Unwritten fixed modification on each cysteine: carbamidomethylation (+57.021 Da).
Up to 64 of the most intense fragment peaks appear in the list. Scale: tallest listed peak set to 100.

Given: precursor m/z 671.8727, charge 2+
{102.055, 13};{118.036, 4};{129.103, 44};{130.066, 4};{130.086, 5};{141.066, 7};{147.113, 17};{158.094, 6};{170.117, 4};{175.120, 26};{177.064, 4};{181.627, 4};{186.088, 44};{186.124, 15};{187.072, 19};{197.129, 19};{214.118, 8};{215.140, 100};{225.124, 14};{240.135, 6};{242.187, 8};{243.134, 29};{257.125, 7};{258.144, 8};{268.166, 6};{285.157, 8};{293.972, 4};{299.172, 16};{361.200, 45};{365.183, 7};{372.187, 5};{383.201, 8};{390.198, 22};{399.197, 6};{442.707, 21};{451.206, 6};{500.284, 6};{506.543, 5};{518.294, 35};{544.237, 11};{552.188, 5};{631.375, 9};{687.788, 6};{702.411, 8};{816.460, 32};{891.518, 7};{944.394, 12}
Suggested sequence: ELANVNAIKNEK (0.99)
Mods: none
Calculated monoisotopic mass: 1341.7252 Da
Mass error: +4.2 ppm
Cleavages seen: 7 of 11
Neutral mass: 1341.731 Da
Residues whose order the peaks leave open: E1-L2, A3-V5, N10-E11
Fragment annotation:
215.140: a2
129.103: y1-H2O
186.088: int AN
518.294: y4
816.460: y7
243.134: b2
390.198: y3
147.113: y1
299.172: int LAN
186.124: int NV-CO
225.124: b2-H2O
102.055: a1
631.375: y5
242.187: int IK
285.157: int ANV
258.144: y2-H2O
214.118: int NV
702.411: y6
158.094: int AN-CO
500.284: y4-H2O
399.197: int ANVN
130.086: y1-NH3
372.187: y3-H2O

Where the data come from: Recorded for this sample: material: cell pellet. Digestion was done with trypsin. These spectra were measured on Q Exactive.